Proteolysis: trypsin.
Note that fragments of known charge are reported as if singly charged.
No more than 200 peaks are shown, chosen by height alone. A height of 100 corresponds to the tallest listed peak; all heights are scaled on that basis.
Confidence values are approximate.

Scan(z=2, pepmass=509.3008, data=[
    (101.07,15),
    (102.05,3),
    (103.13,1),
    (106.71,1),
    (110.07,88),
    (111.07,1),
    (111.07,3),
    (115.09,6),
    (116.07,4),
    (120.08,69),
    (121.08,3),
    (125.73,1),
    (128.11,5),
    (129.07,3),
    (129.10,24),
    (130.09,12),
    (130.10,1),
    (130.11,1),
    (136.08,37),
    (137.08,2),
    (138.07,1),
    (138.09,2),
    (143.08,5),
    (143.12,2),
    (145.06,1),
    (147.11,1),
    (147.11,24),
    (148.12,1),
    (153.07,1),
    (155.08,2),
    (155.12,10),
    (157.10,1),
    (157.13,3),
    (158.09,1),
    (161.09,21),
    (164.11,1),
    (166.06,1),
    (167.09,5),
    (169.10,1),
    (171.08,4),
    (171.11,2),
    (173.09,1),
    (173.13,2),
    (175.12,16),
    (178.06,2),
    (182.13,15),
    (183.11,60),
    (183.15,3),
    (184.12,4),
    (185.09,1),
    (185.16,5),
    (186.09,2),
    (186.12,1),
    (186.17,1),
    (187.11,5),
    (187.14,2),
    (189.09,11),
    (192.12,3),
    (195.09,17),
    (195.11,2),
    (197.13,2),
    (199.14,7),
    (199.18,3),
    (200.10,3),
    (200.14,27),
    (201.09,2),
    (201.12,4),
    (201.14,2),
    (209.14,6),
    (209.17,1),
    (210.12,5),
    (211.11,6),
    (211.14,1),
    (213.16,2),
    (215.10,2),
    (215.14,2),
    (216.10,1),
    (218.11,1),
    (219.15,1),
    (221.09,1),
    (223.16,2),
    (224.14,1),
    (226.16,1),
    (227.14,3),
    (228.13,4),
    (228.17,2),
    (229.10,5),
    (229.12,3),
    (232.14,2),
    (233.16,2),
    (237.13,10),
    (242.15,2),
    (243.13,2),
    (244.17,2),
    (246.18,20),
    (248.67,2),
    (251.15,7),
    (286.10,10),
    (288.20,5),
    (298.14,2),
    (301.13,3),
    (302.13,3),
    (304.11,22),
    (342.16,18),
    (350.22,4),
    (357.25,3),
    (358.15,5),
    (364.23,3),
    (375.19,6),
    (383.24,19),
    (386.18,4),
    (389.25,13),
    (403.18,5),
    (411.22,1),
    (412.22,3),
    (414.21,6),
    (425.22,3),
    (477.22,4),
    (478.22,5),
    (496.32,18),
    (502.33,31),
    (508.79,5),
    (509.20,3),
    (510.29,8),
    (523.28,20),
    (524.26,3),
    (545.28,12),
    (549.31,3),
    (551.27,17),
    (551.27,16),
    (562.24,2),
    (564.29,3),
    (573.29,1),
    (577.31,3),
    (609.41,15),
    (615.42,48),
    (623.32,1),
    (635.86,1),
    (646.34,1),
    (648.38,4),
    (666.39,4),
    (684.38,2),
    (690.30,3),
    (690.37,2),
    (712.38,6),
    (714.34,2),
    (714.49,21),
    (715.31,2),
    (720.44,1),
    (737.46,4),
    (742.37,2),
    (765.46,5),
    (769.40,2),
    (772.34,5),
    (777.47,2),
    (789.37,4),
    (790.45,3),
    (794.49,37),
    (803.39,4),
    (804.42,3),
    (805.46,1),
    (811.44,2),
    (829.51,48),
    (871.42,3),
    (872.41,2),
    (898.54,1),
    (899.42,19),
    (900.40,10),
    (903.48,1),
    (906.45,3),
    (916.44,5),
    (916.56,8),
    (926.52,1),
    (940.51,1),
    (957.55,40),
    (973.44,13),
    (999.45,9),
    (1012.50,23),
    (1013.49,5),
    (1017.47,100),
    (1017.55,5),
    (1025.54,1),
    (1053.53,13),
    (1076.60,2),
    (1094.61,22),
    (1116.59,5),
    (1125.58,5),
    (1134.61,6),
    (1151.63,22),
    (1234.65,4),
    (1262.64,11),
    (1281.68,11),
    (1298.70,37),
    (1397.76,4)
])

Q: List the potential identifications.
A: TSDVLLTLR (confidence 0.99)

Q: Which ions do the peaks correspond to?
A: 158.09: y(1)-NH3, 161.09: a(2), 171.08: b(2)-H2O, 175.12: y(1), 189.09: b(2), 286.10: b(3)-H2O, 288.20: y(2), 304.11: b(3), 375.19: a(4), 389.25: y(3), 403.18: b(4), 502.33: y(4), 615.42: y(5), 714.49: y(6), 829.51: y(7), 898.54: y(8)-H2O

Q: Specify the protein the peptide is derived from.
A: Nuclear pore complex protein Nup188b (NbNup188b, W6JJ93), residues 575 to 583.

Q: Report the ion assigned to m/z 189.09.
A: The peak at m/z 189.09 comes from b(2), that is, the first 2 residues (TS), charge 1+.

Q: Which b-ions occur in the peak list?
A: b2, b3 and b4.

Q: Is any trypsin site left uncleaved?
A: The peptide contains none.